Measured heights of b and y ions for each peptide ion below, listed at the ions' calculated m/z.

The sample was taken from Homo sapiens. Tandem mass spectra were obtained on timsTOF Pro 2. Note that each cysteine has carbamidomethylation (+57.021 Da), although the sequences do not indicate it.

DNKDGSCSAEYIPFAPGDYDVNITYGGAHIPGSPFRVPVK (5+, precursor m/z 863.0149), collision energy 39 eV
(473.20,75.0) b4
(532.70,22.7) b10²⁺
(542.32,93.2) y10²⁺
(614.23,54.5) b11²⁺
(702.91,68.2) y13²⁺
(841.46,22.7) y16²⁺
(864.32,25.0) b8
(891.99,22.7) y17²⁺
(986.58,56.8) y9
(1005.55,50.0) y19²⁺
(1055.08,61.4) y20²⁺
(1064.39,68.2) b10
(1083.63,25.0) y10
(1196.71,100.0) y11
(1227.46,70.5) b11
(1328.68,75.0) y25²⁺
(1340.54,95.5) b12

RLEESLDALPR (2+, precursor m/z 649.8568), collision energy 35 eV
(270.19,26.1) b2
(272.17,57.4) y2
(385.26,36.5) y3
(399.24,100.0) b3
(456.29,90.4) y4
(528.28,8.7) b4
(571.32,29.6) y5
(615.31,20.0) b5
(771.44,29.6) y7
(843.42,71.3) b7
(900.48,28.7) y8
(914.46,8.7) b8
(1027.54,10.4) b9
(1142.61,35.6) y10

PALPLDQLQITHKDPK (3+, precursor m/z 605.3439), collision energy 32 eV
(244.17,87.3) y2
(282.18,53.2) b3
(359.19,58.5) y3
(379.23,53.2) b4
(487.29,40.4) y4
(492.32,10.6) b5
(607.34,26.6) b6
(624.35,11.7) y5
(718.40,100.0) y12²⁺
(725.39,36.2) y6
(735.40,45.8) b7
(766.93,47.9) y13²⁺
(823.47,27.7) y14²⁺
(838.48,23.4) y7
(858.99,46.8) y15²⁺
(966.54,52.1) y8
(1079.62,48.9) y9
(1322.71,10.6) y11
(1532.84,10.6) y13

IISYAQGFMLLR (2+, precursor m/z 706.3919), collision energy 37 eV
(227.18,12.4) b2
(288.20,12.6) y2
(314.21,35.2) b3
(401.29,28.3) y3
(477.27,23.2) b4
(532.33,35.9) y4
(548.31,9.3) b5
(676.37,2.0) b6
(679.40,18.4) y5
(733.39,7.5) b7
(736.42,63.9) y6
(864.48,43.4) y7
(880.46,6.8) b8
(935.51,60.2) y8
(1011.50,8.4) b9
(1098.58,16.6) y9
(1185.61,100.0) y10
(1298.69,12.4) y11

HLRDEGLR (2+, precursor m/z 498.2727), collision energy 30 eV
(251.15,33.8) b2
(288.20,14.3) y2
(345.22,63.6) y3
(474.27,63.6) y4
(522.28,44.2) b4
(589.29,100.0) y5
(651.32,59.7) b5
(708.34,48.7) b6
(745.40,16.9) y6
(821.43,8.4) b7

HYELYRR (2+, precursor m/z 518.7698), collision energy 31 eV
(301.13,10.1) b2
(331.22,47.9) y2
(430.17,43.7) b3
(543.26,26.0) b4
(607.37,81.5) y4
(706.32,44.5) b5
(736.41,100.0) y5
(862.42,42.8) b6
(899.47,37.0) y6

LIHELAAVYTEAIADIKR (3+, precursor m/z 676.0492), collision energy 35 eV
(266.17,65.1) y4²⁺
(301.68,68.6) y5²⁺
(416.30,52.3) y3
(493.28,47.7) b4
(508.79,97.7) y9²⁺
(531.32,40.7) y4
(590.32,64.0) y10²⁺
(602.36,58.2) y5
(606.36,32.6) b5
(677.40,11.6) b6
(715.45,57.0) y6
(748.44,15.1) b7
(786.48,100.0) y7
(847.50,12.8) b8
(915.53,11.6) y8
(1010.57,26.7) b9
(1016.57,43.0) y9
(1179.64,52.3) y10
(1533.86,11.6) y14

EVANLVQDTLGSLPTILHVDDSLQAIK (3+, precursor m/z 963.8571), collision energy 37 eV
(300.16,49.6) b3
(331.23,45.3) y3
(414.20,47.0) b4
(459.29,20.5) y4
(527.28,100.0) b5
(563.30,51.3) y10²⁺
(572.38,9.4) y5
(619.84,45.3) y11²⁺
(626.35,58.1) b6
(659.41,20.5) y6
(754.41,23.1) b7
(774.44,25.6) y7
(775.43,86.3) y14²⁺
(831.97,43.6) y15²⁺
(869.44,8.5) b8
(875.49,40.2) y16²⁺
(889.46,23.9) y8
(904.00,21.4) y17²⁺
(960.54,20.5) y18²⁺
(970.48,19.7) b9
(988.53,29.9) y9
(1011.07,18.8) y19²⁺
(1068.58,27.3) y20²⁺
(1083.57,35.0) b10
(1125.59,58.1) y10
(1132.61,88.0) y21²⁺
(1182.14,43.6) y22²⁺
(1238.67,40.2) y11
(1238.69,17.9) y23²⁺
(1295.71,29.9) y24²⁺
(1315.69,17.9) b25²⁺
(1331.23,33.3) y25²⁺
(1549.86,20.5) y14

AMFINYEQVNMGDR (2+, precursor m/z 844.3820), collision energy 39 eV
(290.15,46.1) y2
(350.15,75.8) b3
(463.24,60.4) b4
(478.21,92.3) y4
(577.28,78.0) b5
(592.25,31.9) y5
(691.32,28.6) y6
(740.34,52.7) b6
(819.38,51.7) y7
(948.42,58.3) y8
(1111.48,100.0) y9
(1225.53,25.3) y10
(1338.61,59.3) y11
(1341.60,53.9) b11
(1485.68,45.0) y12